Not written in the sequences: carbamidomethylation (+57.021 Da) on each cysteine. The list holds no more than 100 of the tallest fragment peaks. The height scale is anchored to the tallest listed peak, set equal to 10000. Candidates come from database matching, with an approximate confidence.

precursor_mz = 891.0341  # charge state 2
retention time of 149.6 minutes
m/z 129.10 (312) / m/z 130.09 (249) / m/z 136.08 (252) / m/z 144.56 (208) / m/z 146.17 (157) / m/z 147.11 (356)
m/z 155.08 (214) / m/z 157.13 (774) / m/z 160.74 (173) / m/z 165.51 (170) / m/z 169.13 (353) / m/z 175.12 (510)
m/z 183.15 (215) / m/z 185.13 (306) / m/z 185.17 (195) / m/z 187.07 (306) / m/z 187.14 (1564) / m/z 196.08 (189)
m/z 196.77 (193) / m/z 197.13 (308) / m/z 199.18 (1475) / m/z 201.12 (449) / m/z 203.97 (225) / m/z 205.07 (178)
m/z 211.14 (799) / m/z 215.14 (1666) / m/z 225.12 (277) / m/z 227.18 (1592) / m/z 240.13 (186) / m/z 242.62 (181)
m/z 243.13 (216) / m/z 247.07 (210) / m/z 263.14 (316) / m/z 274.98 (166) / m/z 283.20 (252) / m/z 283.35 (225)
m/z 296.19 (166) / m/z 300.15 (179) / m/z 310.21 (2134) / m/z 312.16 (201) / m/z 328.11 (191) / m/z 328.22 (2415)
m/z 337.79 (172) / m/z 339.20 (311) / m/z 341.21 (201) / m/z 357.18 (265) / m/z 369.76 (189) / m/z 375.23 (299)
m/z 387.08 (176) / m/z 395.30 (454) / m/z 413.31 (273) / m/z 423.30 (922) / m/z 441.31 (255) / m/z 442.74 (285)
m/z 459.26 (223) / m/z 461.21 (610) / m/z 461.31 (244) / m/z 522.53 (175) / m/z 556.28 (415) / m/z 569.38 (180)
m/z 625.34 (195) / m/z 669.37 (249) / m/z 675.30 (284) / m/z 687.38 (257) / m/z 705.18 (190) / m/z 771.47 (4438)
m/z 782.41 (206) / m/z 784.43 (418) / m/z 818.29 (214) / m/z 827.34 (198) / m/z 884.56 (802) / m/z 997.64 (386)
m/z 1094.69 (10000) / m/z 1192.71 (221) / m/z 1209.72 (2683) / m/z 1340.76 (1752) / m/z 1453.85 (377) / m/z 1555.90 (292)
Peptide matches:
1. LLTLMDPLLPLSVLSR [0.99]
Elemental formula: C82H145N19O22S | Monoisotopic mass: 1780.0532 Da | Mass error: +0.2 ppm | Matched intensity: 75% | Cleavages seen: 10 of 15 | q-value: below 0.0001 | Species: Dicentrarchus labrax | Observed mass: 1780.054 Da
Matched peaks: 1094.69: y10; 771.47: y7; 1209.72: y11; 328.22: b3; 310.21: b3-H2O; 1340.76: y12; 215.14: internal LT; 227.18: b2; 187.14: internal LT-CO; 199.18: a2; 423.30: b4-H2O; 884.56: y8; 211.14: internal PL; 461.21: internal TLMD; 175.12: y1; 201.12: internal LS; 784.43: b7; 997.64: y9; 1453.85: y13; 197.13: internal LT-H2O; 375.23: y3; 413.31: a4; 687.38: b6; 441.31: b4; 669.37: b6-H2O; 459.26: internal LTLM; 183.15: internal PL-CO; 247.07: internal MD

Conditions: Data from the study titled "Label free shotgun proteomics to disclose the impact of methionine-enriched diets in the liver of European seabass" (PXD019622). Organism: Dicentrarchus labrax. Sample details: material: liver; time: 85 days of feeding. The digestion used trypsin. The experiment used Q Exactive as its mass spectrometer.